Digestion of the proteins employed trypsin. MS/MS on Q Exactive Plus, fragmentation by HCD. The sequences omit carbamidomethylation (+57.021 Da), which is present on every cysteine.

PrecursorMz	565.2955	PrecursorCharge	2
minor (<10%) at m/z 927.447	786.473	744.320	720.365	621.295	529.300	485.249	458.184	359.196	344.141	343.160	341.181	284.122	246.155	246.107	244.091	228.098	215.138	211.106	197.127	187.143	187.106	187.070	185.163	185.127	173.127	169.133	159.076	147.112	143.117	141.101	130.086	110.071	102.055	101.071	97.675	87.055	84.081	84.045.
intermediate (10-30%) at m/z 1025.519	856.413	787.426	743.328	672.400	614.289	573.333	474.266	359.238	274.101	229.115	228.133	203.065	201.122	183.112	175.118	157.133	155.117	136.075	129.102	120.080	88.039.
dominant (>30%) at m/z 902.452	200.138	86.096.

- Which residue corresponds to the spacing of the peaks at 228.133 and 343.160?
  The residue matching the gap of 115.027 is aspartate (D), residue mass 115.027.

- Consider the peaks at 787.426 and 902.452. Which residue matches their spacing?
  The gap comes to 115.026. The residue that fits is aspartate (D), residue mass 115.027.

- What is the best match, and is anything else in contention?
  * NLDDVVDIAR: very high, 99%

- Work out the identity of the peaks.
  86.096  immonium L/I
200.138  a2
902.452  y8
573.333  y5
228.133  b2
787.426  y7
175.118  y1
359.238  y3
672.400  y6
88.039  immonium D
201.122  LD-CO internal
474.266  y4
157.133  IA-CO internal
229.115  LD internal
185.127  IA internal
87.055  a1
211.106  b2-NH3
246.155  y2
458.184  b4
344.141  LDD internal
343.160  b3

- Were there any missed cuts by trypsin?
  No missed sites.